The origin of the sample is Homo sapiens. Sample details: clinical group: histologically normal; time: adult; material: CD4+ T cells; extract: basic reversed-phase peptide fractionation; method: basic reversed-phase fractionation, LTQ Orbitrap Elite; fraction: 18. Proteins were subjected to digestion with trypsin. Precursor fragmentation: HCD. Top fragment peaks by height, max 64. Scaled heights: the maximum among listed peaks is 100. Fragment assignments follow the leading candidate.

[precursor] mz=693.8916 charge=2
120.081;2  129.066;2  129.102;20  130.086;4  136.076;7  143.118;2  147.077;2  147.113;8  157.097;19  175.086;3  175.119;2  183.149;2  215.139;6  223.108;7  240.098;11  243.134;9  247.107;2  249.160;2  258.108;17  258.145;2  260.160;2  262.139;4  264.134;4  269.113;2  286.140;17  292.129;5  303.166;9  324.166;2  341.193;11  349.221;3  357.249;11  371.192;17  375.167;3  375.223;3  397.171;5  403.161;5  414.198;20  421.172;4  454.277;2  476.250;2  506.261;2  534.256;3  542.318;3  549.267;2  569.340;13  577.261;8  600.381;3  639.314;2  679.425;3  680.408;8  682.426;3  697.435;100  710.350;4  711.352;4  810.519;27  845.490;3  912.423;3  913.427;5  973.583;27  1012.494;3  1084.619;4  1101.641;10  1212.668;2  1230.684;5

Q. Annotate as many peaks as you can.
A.
147.11  y1
357.25  y3
600.38  y5
697.44  y6
349.22  y6++
810.52  y7
973.58  y8
1101.64  y9
1230.68  y10
157.10  b1
286.14  b2
414.20  b3
577.26  b4
130.09  y1-NH3
679.43  y6-H2O
680.41  y6-NH3
1084.62  y9-NH3
542.32  y9-H2O++
1212.67  y10-H2O
397.17  b3-NH3
129.10  a1
258.15  a2
549.27  a4
240.10  int(EQ-H2O)
258.11  int(EQ)
264.13  int(QY-CO)
292.13  int(QY)
341.19  int(PSR)
403.16  int(EQY-H2O)
421.17  int(EQY)
454.28  int(IPSR)
534.26  int(EQYI)
136.08  immonium Y

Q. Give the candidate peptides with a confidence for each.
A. [Carbamyl]-LEQYIPSRPLK
Match confidence: confident

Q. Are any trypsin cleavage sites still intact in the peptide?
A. Count: 0.